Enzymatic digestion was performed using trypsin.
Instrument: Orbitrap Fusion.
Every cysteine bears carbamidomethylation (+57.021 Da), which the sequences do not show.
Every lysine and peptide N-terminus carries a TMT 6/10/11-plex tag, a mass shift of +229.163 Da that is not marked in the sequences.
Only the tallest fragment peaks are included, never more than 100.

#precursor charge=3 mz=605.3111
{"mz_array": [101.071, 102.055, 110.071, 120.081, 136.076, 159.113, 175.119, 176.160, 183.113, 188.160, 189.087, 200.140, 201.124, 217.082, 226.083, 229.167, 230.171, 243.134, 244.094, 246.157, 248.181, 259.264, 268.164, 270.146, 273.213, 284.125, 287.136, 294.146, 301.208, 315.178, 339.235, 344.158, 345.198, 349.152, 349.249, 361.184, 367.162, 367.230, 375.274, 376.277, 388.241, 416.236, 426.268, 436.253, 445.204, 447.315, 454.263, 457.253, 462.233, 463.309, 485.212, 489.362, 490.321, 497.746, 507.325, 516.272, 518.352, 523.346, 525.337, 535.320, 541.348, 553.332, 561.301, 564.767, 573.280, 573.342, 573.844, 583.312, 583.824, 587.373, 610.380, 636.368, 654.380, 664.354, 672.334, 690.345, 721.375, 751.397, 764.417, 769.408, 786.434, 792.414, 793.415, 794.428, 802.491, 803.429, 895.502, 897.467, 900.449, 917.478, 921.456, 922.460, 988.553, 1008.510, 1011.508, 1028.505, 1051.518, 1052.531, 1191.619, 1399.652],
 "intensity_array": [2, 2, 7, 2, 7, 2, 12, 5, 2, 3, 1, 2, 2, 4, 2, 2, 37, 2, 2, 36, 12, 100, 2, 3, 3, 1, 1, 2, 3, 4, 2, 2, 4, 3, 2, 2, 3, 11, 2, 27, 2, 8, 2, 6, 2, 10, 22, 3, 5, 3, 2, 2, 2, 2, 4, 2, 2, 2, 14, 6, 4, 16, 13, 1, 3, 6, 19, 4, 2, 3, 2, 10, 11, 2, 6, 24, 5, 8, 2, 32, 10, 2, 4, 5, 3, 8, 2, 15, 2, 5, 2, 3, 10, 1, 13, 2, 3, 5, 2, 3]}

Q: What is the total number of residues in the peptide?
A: 14 residues in total.

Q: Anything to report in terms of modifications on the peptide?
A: No, nothing to report.

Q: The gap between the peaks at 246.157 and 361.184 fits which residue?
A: That is a gap of 115.027, so it matches aspartate (D) (residue mass 115.027).

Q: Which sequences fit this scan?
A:
1. HSVTDQNIEVTDAR	very strong

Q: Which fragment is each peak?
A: 175.119 = y1, 246.157 = y2, 361.184 = y3, 462.233 = y4, 561.301 = y5, 690.345 = y6, 803.429 = y7, 917.478 = y8, 367.230 = b1, 454.263 = b2, 553.332 = b3, 654.380 = b4, 769.408 = b5, 897.467 = b6, 1011.508 = b7, 344.158 = y3-NH3, 445.204 = y4-NH3, 672.334 = y6-H2O, 900.449 = y8-NH3, 1028.505 = y9-NH3, 436.253 = b2-H2O, 535.320 = b3-H2O, 268.164 = b3-H2O^2, 636.368 = b4-H2O, 751.397 = b5-H2O, 497.746 = b7-NH3^2, 339.235 = a1, 426.268 = a2, 525.337 = a3, 183.113 = VT-H2O internal, 189.087 = TD-CO internal, 201.124 = VT internal, 217.082 = TD internal, 243.134 = IE internal, 244.094 = DQ internal, 101.071 = immonium Q, 102.055 = immonium E, 110.071 = immonium H, 230.171 = tag ion

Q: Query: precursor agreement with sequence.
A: -3.0 ppm, based on a calculated m/z of 605.3129.

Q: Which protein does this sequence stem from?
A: Putative phage-related protein YobO (yobO, O34433), residues 39 to 52.

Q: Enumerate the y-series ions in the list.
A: y1, y2, y3, y4, y5, y6, y7 and y8.

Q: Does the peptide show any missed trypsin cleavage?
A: Zero missed sites.